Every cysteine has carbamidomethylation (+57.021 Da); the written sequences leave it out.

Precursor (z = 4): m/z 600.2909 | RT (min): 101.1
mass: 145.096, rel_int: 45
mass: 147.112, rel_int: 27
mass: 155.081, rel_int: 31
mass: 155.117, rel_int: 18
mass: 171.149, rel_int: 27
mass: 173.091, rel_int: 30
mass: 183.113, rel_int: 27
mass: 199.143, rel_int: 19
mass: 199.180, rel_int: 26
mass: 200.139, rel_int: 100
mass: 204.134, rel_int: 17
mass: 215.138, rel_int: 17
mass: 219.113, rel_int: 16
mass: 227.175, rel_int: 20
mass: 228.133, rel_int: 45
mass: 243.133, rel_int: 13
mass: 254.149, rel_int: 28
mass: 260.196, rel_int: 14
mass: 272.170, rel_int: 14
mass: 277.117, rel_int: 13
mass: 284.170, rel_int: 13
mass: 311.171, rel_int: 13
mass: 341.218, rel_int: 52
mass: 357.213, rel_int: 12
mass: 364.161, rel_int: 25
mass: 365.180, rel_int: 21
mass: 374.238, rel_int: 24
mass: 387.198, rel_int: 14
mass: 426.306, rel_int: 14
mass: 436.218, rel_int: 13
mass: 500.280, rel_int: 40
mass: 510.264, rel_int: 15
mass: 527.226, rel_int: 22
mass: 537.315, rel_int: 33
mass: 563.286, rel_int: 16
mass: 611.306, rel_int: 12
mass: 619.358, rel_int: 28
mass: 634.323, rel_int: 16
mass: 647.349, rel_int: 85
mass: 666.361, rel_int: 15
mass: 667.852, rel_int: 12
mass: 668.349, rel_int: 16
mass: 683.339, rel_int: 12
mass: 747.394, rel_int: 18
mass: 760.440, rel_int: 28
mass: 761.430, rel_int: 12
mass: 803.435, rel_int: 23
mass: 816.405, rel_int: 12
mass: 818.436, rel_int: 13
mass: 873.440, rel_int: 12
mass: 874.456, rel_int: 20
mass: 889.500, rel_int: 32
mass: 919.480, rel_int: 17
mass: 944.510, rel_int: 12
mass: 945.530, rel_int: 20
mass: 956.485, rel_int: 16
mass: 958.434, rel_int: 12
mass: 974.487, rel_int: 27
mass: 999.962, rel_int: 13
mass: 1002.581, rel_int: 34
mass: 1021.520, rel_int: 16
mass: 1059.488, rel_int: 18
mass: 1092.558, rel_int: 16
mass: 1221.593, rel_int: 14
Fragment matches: y1 +K 147.112; y2 +H 284.170; y4 +PE 510.264; y5 +R 666.361; y6 +H 803.435; y7 +A 874.456; y8 +F 1021.520; y9 +A 1092.558; y10 +E 1221.593; y10(2+) 611.306; y11(2+) +L 667.852; y17(2+) 999.962; b2 +NL 228.133; b3-H2O 311.171; a2 200.139; int(PEH) 364.161; y11(2+) M+1 668.349
Peptide call: NLTASDMTTELEAFAHRPEHK
Confidence in the match: 0.99
Chemical formula: C102H160N30O35S; Calculated mass: 2397.1383 Da; Mass error: -1.6 ppm; Intensity explained: 27%; Cleavages seen: 12 of 20; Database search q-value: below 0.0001; Taxon: Homo sapiens; Stretches of unproven order: N1-L2, T3-A4, S5-E10, P18-E19

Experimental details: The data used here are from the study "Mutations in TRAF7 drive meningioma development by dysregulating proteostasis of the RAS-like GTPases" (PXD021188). Taxonomy: Homo sapiens. The study asks how loss of the E3 ubiquitin ligase TRAF7, mutated in meningioma, rewires the proteome of primary meningeal cells. These shotgun proteome runs likely compare TRAF7 knockdown (shTRAF7) with GFP control knockdown (shGFP), in triplicate. The sample: material: primary meningeal cells; extract: tryptic digest, total proteome. Enzyme used for proteolysis: trypsin. MS used: Q Exactive HF.